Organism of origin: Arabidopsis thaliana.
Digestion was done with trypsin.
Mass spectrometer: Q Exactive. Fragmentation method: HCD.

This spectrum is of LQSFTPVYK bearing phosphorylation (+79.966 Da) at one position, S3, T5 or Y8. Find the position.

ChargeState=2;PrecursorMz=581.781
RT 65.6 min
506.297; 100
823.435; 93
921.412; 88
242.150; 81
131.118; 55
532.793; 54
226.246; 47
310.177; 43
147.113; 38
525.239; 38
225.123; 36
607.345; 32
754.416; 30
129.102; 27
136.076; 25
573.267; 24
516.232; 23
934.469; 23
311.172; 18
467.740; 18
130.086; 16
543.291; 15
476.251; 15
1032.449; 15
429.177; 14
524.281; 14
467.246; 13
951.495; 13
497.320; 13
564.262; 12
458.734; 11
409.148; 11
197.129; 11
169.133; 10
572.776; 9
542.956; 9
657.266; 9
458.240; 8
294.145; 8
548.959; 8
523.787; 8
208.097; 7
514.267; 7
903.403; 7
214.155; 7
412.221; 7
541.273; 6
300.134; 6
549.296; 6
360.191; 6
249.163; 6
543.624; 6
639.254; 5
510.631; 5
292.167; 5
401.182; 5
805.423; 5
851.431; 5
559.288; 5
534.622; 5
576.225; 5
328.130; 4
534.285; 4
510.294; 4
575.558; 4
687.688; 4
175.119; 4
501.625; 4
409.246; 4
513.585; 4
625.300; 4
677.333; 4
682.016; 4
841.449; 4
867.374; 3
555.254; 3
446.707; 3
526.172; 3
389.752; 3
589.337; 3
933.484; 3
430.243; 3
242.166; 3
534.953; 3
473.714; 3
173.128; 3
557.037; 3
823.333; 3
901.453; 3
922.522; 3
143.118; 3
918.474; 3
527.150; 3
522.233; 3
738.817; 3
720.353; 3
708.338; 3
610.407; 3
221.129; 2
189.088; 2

S3 fits b_3+ at 409.148, y_5+ at 607.345 and y_6+ at 754.416; the alternative, T5, fails to. The evidence from y_2+ at 310.177, y_4+ at 506.297 and y_5+ at 607.345 fits S3 and not Y8. Result: site S3, LQS[+79.9663]FTPVYK.

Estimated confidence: high
Assigned peaks: 129.102 [y_1-H2O+], 130.086 [y_1-NH3+], 136.076 [imm Y], 147.113 [y_1+], 169.133 [int PV-CO], 197.129 [int PV], 214.155 [a_2+], 225.123 [b_2-NH3+], 242.150 [b_2+], 292.167 [y_2-H2O+], 310.177 [y_2+], 311.172 [b_3-H3PO4+], 360.191 [int PVY], 409.148 [b_3+], 409.246 [y_3+], 412.221 [y_7-H3PO4++], 458.240 [b_4-H3PO4+], 476.251 [y_8-H3PO4++], 506.297 [y_4+], 516.232 [y_8-H2O++], 525.239 [y_8++], 532.793 [precursor-H3PO4++], 559.288 [b_5-H3PO4+], 572.776 [precursor-H2O++], 573.267 [precursor-NH3++], 589.337 [y_5-H2O+], 607.345 [y_5+], 639.254 [b_5-H2O+], 657.266 [b_5+], 754.416 [y_6+], 823.435 [y_7-H3PO4+], 903.403 [y_7-H2O+], 918.474 [b_8-H3PO4+], 921.412 [y_7+], 951.495 [y_8-H3PO4+], 1032.449 [y_8-NH3+]